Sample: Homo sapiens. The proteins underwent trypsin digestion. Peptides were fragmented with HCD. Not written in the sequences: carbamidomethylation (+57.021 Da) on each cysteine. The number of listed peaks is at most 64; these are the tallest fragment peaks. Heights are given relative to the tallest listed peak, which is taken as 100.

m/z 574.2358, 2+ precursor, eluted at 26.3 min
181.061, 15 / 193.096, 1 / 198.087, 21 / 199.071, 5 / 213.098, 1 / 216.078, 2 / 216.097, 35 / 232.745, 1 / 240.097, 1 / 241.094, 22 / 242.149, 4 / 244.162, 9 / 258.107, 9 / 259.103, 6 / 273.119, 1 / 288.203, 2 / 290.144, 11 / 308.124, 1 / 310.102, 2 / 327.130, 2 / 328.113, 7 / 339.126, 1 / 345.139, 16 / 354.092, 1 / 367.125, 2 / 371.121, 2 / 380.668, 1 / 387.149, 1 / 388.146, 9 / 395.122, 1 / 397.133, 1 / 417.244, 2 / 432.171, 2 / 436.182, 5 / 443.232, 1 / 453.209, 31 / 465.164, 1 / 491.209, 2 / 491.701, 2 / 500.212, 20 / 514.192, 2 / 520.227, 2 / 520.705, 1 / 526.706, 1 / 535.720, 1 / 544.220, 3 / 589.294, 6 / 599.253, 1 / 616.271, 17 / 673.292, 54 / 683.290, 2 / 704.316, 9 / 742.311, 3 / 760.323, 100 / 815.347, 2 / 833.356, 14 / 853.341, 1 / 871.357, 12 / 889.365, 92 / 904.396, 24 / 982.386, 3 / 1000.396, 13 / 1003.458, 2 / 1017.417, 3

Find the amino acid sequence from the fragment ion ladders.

The precursor ion (m/z 574.2358, charge 2+) has a neutral mass of 1146.457 Da.

The y series goes from the C-terminus, and its starting value is water plus a proton (19.018):
y2 290.144: +271.126 = a gap (could be D + R, in either order)
y3 453.209: +163.065 = Y
y4 616.271: +163.062 = Y
y5 673.292: +57.021 = G
y6 760.323: +87.031 = S
y7 889.365: +129.042 = E
y8 1017.417: +128.052 = Q
From the last y ion to the intact peptide (MH+): 130.05 = S with the terminal +43.01

In the b series, reading runs from the N-terminus and begins at a proton (1.007):
b2 259.103: +258.096 = tentatively E + E
b3 388.146: +129.043 = E

Reading, N- to C-terminus: [Carbamyl]-SQESGYY<gap 271.126> (unresolved stretches are given as masses).

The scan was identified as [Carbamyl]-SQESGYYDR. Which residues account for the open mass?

Gap 271.126 -> DR (271.128)
Whole peptide: calculated 1146.458 Da, measured 1146.457.

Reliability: 0.99
Marked peaks:
240.097 → internal QE-H2O
241.094 → b2-H2O
258.107 → internal QE
259.103 → b2
273.119 → y2-NH3
290.144 → y2
308.124 → internal SGY
327.130 → internal YY
345.139 → internal QES
371.121 → b3-NH3
380.668 → y6^2
388.146 → b3
436.182 → y3-NH3
453.209 → y3
500.212 → y8-H2O^2
514.192 → b5-H2O
616.271 → y4
673.292 → y5
742.311 → y6-H2O
760.323 → y6
871.357 → y7-H2O
889.365 → y7
1000.396 → y8-NH3
1017.417 → y8